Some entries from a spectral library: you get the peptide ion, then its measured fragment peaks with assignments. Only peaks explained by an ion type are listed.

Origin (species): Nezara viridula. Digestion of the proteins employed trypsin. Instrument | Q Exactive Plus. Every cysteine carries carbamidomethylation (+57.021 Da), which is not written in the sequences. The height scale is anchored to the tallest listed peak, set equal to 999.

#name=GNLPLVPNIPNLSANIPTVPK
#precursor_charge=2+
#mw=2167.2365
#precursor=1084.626
mass;int;Annotation
172.071;53;b2
183.149;64;int. LP-28
211.143;210;int. LP
212.102;140;int. PN
226.154;15;y2-18
244.165;139;y2
285.156;86;b3
310.211;169;int. PLV
325.186;105;int. NLP
365.181;47;b4-17
382.207;68;b4
467.296;55;a5
478.265;180;b5-17
495.291;146;b5
541.334;193;y5
566.365;237;a6
577.333;142;y11^2+
594.360;416;b6
634.391;57;int. PLVPNI
649.365;14;int. PNIPNL
682.396;13;y13^2+
768.456;21;y7
787.947;95;y15^2+
788.450;126;y15^2+ isotope
901.504;22;b9-17
918.545;36;b9
926.525;40;y9
942.552;55;y18^2+
1250.711;359;y12
1557.875;19;y15-17
1574.887;999;y15
1673.965;41;y16
//
Probability: 98%

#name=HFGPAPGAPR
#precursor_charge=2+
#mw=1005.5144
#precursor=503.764
mass;int;Annotation
70.066;39;imm(P)
110.072;910;imm(H)
120.081;45;imm(F)
169.097;28;int. PA
175.119;30;y1
249.145;29;y5^2+
255.144;52;y2-17
257.139;555;a2
272.171;33;y2
285.134;660;b2
324.145;133;b3-18
342.157;50;b3
480.254;34;y5-17
494.759;95;parent-18^2+
497.283;159;y5
510.247;12;b5
568.322;26;y6
665.372;200;y7
705.367;23;y8-17
722.394;999;y8
735.350;13;b8
869.462;343;y9
//
Probability: 99%